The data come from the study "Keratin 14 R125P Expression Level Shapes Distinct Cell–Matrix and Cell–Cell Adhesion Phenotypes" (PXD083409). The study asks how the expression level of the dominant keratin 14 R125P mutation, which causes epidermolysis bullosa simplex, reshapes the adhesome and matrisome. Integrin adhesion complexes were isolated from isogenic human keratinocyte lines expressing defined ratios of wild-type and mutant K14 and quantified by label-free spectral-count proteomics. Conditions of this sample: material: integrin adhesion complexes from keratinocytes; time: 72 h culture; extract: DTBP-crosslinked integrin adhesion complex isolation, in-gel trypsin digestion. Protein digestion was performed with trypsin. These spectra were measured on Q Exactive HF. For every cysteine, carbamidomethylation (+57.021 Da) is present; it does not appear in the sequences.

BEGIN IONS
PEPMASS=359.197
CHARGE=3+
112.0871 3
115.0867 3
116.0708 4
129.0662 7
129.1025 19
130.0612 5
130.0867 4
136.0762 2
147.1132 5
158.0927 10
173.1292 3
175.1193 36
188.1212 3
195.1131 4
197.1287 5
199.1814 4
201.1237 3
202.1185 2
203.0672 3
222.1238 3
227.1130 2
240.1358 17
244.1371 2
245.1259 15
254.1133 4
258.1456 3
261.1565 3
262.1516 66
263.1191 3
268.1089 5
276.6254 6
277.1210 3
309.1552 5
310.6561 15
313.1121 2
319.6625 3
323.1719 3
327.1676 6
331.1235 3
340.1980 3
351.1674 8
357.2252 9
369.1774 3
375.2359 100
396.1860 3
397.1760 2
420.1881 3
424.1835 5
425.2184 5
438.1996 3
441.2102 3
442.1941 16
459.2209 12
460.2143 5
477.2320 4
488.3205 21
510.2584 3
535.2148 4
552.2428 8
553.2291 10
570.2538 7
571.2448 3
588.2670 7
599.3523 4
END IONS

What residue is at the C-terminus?
R, that is, arginine.

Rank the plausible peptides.
EKSDQLLSR (high)

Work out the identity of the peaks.
- 112.0871: imm. R-NH3
- 158.0927: y1-NH3
- 173.1292: int. LS-CO
- 175.1193: y1
- 188.1212: y3(2+)
- 201.1237: int. LS
- 203.0672: int. SD
- 240.1358: b2-H2O
- 245.1259: y2-NH3
- 258.1456: b2
- 262.1516: y2
- 327.1676: b3-H2O
- 331.1235: int. SDQ
- 357.2252: y3-H2O
- 375.2359: y3
- 442.1941: b4-H2O
- 459.2209: int. KSDQ
- 488.3205: y4
- 570.2538: b5-H2O
- 588.2670: b5
- 599.3523: y5-NH3

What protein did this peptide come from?
Laminin subunit gamma-2 (LAMC2, Q13753), residues 918 to 926.

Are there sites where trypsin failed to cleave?
The chain stayed uncut after K2, which makes 1.

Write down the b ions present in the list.
b2 and b5.

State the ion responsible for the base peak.
Ion: y3. m/z: 375.2359. Corresponds to the last 3 residues (LSR), charge 1+.